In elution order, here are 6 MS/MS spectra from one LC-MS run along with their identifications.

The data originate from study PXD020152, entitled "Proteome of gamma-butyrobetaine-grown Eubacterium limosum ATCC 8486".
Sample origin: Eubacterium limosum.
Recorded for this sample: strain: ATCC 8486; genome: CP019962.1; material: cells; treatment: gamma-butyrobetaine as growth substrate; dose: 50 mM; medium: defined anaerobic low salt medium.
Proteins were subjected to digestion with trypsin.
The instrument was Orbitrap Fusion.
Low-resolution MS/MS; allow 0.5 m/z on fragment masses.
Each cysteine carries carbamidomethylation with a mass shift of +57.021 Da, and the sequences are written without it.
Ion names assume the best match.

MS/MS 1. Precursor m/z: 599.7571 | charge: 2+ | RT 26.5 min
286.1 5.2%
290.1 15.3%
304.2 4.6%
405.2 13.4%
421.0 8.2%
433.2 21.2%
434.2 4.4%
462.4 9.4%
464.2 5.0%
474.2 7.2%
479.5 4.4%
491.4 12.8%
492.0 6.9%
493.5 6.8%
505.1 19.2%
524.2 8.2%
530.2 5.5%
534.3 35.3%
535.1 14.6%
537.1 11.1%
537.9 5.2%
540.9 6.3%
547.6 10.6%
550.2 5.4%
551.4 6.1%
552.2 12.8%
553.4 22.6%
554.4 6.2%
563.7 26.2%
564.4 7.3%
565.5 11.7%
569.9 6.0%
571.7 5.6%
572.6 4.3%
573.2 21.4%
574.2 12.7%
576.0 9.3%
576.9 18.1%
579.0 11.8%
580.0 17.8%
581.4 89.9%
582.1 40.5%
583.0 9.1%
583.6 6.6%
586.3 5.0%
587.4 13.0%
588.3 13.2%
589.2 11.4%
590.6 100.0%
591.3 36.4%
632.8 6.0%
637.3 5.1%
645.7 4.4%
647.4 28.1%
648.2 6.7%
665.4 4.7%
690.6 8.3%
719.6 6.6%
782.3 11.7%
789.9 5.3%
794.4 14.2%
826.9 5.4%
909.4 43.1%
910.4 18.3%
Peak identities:
304.2,y2 +ER
433.2,y3 +E
534.3,y4 +T
647.4,y5 +L
794.4,y6 +F
909.4,y7 +D
290.1,b2 +CE
405.2,b3 +D
552.2,b4 +F
665.4,b5 +L
524.2,a4
637.3,a5
590.6,parent-H2O++
434.2,y3 M+1
535.1,y4 M+1
648.2,y5 M+1
910.4,y7 M+1
Top hit: CEDFLTEER
Estimated confidence: 99%
Mass error: +2.0 ppm | Observed mass: 1197.500 Da | Residues the ladder does not order: C1-E2, E8-R9

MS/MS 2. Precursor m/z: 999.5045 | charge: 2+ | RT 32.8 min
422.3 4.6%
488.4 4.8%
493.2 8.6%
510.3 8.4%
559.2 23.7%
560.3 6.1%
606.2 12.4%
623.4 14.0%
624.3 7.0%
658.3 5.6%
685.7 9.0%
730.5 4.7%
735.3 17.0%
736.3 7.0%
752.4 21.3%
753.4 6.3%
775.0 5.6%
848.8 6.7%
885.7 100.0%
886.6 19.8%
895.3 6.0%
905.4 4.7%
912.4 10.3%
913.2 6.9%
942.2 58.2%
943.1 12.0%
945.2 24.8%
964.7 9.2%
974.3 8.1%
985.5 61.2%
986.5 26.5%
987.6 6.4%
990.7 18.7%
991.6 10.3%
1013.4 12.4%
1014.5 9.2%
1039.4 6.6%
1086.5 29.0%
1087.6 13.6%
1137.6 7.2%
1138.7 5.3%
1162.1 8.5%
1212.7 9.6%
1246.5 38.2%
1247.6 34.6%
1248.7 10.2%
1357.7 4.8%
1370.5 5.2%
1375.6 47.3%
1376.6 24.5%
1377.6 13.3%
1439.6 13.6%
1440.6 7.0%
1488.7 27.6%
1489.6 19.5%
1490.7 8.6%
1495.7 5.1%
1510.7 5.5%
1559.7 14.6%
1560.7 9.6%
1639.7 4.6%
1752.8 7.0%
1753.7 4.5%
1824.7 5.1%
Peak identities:
488.4,y4
559.2,y5 +A
658.3,y6 +V
985.5,y9 +PET
1086.5,y10 +T
1246.5,y11 +C
1375.6,y12 +E
1488.7,y13 +L
1559.7,y14 +A
885.7,y16++ +PL
942.2,y17++ +N
510.3,b5
623.4,b6 +L
752.4,b7 +E
912.4,b8 +C
1013.4,b9 +T
1439.6,b13
1510.7,b14 +A
1639.7,b15 +E
1357.7,y12-H2O
422.3,b4-NH3
606.2,b6-NH3
735.3,b7-NH3
895.3,b8-NH3
493.2,b5-NH3 or y9++
990.7,parent-H2O++
560.3,y5 M+1
624.3,b6 M+1
736.3,b7-NH3 M+1
753.4,b7 M+1
913.2,b8 M+1
986.5,y9 M+1
1014.5,b9 M+1
1087.6,y10 M+1
1247.6,y11 M+1
1376.6,y12 M+1
1440.6,b13 M+1
1489.6,y13 M+1
1560.7,y14 M+1
Top hit: NNPLALECTPETVAEIAR
Estimated confidence: 99%
Mass error: +2.8 ppm | Observed mass: 1996.994 Da | Residues the ladder does not order: P3-L4, P10-T12, I16-R18

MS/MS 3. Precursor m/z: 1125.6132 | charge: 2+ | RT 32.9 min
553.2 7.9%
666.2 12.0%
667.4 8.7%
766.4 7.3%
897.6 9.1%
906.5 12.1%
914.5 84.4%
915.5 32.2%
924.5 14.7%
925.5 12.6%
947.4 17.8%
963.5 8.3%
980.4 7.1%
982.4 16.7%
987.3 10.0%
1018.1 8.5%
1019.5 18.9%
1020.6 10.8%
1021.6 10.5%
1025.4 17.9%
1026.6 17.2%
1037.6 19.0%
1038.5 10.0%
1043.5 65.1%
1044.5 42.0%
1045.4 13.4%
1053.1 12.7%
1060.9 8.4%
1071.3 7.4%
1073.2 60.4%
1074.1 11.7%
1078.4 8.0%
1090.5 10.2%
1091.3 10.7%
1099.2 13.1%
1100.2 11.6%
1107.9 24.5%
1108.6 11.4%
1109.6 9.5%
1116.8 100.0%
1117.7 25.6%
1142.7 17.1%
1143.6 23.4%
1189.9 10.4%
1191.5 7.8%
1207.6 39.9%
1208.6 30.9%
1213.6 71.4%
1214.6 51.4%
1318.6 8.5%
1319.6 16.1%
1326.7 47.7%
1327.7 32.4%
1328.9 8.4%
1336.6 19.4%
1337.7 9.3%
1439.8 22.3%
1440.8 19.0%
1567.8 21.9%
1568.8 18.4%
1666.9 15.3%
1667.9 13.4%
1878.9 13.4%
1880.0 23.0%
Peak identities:
914.5,y8
1043.5,y9 +E
1142.7,y10 +V
1213.6,y11 +A
1326.7,y12 +I
1439.8,y13 +I
1567.8,y14 +Q
1666.9,y15 +V
1878.9,y17 +PD
924.5,b8
1037.6,b9 +I
1108.6,b10 +A
1207.6,b11 +V
1336.6,b12 +E
1025.4,y9-H2O
666.2,b6-NH3
906.5,b8-H2O
1019.5,b9-H2O
1090.5,b10-H2O
1318.6,b12-H2O
1319.6,b12-NH3
1116.8,parent-H2O++
915.5,y8 M+1
1038.5,b9 M+1
1044.5,y9 M+1
1109.6,b10 M+1
1208.6,b11 M+1
1214.6,y11 M+1
1327.7,y12 M+1
1337.7,b12 M+1
1440.8,y13 M+1
1568.8,y14 M+1
1667.9,y15 M+1
Top hit: EKNPDVQIIAVEPWGSQVLK
Estimated confidence: 99%
Mass error: +2.8 ppm | Protein's organism: Eubacterium limosum | Observed mass: 2249.212 Da | Residues the ladder does not order: E1-N3, P4-D5, P13-K20

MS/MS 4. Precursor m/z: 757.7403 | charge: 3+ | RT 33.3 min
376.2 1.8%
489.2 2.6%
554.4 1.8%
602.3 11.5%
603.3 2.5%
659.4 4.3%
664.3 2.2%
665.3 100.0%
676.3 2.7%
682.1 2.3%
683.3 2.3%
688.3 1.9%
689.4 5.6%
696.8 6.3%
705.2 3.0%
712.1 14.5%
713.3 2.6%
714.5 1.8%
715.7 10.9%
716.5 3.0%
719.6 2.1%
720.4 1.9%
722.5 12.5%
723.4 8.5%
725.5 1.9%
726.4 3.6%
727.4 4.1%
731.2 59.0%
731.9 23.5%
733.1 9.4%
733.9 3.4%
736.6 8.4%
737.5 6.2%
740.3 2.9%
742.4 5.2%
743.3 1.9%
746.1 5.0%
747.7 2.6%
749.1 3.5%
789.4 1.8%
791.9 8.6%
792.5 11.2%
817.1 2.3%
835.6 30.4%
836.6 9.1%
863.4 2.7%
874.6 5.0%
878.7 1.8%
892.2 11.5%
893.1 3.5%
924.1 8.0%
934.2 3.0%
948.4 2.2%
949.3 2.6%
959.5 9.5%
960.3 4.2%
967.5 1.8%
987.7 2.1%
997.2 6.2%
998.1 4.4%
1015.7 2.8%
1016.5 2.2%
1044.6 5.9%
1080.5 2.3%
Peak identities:
987.7,y9
791.9,y15++
835.6,y16++ +S
892.2,y17++ +L
997.2,y19++ +PL
665.3,y19+++
376.2,b3 +DYP
489.2,b4 +L
602.3,b5 +L
689.4,b6 +S
603.3,b5 M+1
Top hit: DYPLLSAPNTVLTPHVAYATK
Estimated confidence: 90%
Mass error: +1.9 ppm | Observed mass: 2270.199 Da | Residues the ladder does not order: D1-Y2, A7-L12, T13-K21

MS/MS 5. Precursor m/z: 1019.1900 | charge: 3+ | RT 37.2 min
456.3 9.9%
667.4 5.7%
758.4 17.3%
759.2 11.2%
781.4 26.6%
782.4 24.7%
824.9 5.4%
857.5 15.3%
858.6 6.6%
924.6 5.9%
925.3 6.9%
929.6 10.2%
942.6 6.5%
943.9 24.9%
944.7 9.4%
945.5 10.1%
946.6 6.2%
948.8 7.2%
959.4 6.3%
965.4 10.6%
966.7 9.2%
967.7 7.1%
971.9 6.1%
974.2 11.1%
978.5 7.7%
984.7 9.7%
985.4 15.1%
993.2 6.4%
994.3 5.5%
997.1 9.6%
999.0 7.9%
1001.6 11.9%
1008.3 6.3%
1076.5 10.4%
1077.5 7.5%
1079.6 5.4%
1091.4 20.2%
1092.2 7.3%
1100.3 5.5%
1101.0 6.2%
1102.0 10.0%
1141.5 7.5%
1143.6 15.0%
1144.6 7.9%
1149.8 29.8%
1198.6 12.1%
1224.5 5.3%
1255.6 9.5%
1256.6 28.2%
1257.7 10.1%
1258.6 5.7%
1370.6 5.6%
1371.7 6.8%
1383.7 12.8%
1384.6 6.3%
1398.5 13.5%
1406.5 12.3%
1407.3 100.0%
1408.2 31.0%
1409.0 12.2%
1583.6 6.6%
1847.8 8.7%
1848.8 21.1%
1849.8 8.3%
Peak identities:
758.4,y7
857.5,y8 +V
929.6,y18++
1102.0,y21++ +MTL
984.7,b9
1198.6,b11 +TL
1383.7,b13 +NA
1100.3,b21++
1149.8,b22++ +V
858.6,y8 M+1
1384.6,b13 M+1
Top hit: VLPVTLDDMTLNASLDNGETVVGESQIPK
Estimated confidence: 90%
Mass error: +1.7 ppm | Protein's organism: Eubacterium limosum | Observed mass: 3054.548 Da | Residues the ladder does not order: V1-D8, T10-L11, N12-A13, S14-V21, G23-K29

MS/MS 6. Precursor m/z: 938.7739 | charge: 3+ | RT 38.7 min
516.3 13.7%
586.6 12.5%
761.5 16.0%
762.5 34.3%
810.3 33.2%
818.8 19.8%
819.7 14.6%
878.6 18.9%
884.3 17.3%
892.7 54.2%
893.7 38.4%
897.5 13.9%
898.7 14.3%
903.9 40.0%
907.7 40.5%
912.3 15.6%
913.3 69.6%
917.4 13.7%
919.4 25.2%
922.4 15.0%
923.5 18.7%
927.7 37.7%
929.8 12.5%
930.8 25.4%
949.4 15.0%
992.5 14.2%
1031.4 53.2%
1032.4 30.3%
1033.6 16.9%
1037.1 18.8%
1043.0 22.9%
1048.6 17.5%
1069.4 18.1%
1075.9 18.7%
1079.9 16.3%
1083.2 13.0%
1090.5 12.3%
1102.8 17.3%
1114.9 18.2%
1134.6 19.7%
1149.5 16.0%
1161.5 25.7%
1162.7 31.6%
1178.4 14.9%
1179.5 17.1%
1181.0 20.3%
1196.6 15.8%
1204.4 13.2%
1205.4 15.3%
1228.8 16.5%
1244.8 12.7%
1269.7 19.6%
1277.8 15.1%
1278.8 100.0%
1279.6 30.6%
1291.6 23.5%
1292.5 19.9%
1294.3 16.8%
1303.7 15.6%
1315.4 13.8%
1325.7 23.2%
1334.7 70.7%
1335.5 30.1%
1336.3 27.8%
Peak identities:
586.6,y5
1134.6,y10
762.5,y13++ +NDC
818.8,y14++ +I
892.7,y15++ +F
1031.4,b9
1178.4,b10 +F
1291.6,b11 +I
1114.9,b19++
1228.8,b21++ +LN
1334.7,b23++ +VI
1161.5,b10-NH3
1325.7,b23-H2O++
1162.7,b20-H2O++ or y20++
1032.4,b9 M+1
1292.5,b11 M+1
Top hit: NNFNEADILFINDCSMDNTLNVIK
Estimated confidence: 90%
Mass error: -0.1 ppm | Protein's organism: Eubacterium limosum | Observed mass: 2813.300 Da | Residues the ladder does not order: N1-L9, N12-C14, S15-T19, L20-N21, V22-I23